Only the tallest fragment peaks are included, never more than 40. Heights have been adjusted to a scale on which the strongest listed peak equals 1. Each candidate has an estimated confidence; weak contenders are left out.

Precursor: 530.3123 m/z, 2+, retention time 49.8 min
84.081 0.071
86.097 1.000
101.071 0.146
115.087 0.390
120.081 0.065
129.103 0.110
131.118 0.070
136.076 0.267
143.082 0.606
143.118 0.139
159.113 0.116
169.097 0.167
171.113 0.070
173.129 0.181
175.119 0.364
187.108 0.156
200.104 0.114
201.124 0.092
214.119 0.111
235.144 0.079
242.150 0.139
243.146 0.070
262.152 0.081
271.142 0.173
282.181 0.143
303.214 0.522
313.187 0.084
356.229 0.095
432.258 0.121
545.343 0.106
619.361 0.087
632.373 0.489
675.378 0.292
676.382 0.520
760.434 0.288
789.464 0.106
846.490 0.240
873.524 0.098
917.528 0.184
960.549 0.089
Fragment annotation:
  86.097 imm. L/I
  101.071 imm. Q
  159.113 a2
  169.097 b2-H2O
  175.119 y1
  187.108 b2
  262.152 y2
  282.181 b3-H2O
  432.258 y4
  545.343 y5
  632.373 y6
  760.434 y7
  873.524 y8
  960.549 y9
Plausible peptides: {"VSLQSLAVSR": 0.99}
Mods: none; Molecular formula: C45H82N14O15; Monoisotopic mass: 1058.6084 Da; Error: +1.5 ppm; Matched intensity: 41%; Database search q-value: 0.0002; Measured neutral mass: 1058.610 Da; Order taken from the database: A7-V8

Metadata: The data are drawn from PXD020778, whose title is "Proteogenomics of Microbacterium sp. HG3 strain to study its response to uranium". Source species: Microbacterium sp. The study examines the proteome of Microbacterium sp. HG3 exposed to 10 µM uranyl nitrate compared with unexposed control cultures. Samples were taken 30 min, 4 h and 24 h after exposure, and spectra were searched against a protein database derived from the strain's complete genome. Experimental condition: strain: HG3. Proteins were proteolysed with trypsin. Which instrument? Q Exactive HF.